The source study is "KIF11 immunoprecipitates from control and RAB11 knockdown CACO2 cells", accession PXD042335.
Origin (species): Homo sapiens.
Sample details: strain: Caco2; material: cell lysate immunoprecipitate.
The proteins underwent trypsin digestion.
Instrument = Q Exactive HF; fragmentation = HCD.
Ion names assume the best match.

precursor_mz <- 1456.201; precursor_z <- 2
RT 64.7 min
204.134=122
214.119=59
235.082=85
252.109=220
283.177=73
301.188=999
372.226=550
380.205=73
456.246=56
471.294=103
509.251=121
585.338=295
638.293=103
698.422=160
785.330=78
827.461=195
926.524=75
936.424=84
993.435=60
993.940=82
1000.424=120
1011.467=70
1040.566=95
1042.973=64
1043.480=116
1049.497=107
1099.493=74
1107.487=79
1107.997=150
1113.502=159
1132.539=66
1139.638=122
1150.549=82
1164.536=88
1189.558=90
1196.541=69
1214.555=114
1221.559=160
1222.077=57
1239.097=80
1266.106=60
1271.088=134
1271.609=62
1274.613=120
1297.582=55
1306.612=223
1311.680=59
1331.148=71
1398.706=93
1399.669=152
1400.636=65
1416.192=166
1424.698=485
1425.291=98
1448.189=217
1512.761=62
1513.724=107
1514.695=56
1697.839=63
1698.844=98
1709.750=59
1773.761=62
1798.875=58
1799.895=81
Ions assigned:
| m/z | ion |
|---|---|
| 204.134 | y2 +GK |
| 301.188 | y3 +P |
| 372.226 | y4 +A |
| 471.294 | y5 +V |
| 585.338 | y6 +N |
| 698.422 | y7 +I |
| 827.461 | y8 +E |
| 926.524 | y9 +V |
| 1040.566 | y10 +N |
| 1139.638 | y11 +V |
| 1311.680 | y13 +GD |
| 1398.706 | y14 +S |
| 1512.761 | y15 +N |
| 1697.839 | y17 +GQ |
| 1798.875 | y18 +T |
| 252.109 | b2 +NH |
| 380.205 | b3 +K |
| 509.251 | b4 +E |
| 638.293 | b5 +E |
| 785.330 | b6 +M(ox) |
| 1000.424 | b8 +SQ |
| 1113.502 | b9 +L |
| 1214.555 | b10 +T |
| 936.424 | b17^2 |
| 993.435 | b18^2 +N |
| 1042.973 | b19^2 +V |
| 1107.487 | b20^2 +E |
| 283.177 | y3-H2O |
| 235.082 | b2-NH3 |
| 1049.497 | b9-CH4SO |
| 1150.549 | b10-CH4SO |
| 1196.541 | b10-H2O |
| 1297.582 | b24-NH3^2 |
| 214.119 | int(VN) |
| 456.246 | int(NVEI) |
| 993.940 | b18^2 13C |
| 1043.480 | b19^2 13C |
| 1107.997 | b20^2 13C |
| 1698.844 | y17 13C |
Matches: {"NHKEEM(ox)SQLTGQNSGDVNVEINVAPGK": 0.99}
Calculated monoisotopic mass: 2910.3778 Da
Matched intensity: 65%
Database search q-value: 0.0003
From protein: Keratin, type I cytoskeletal 9 (KRT9, P35527)
Protein positions: 291-317
Order not fixed by the main ion series: N1-H2, S7-Q8, G11-Q12, G15-D16, G26-K27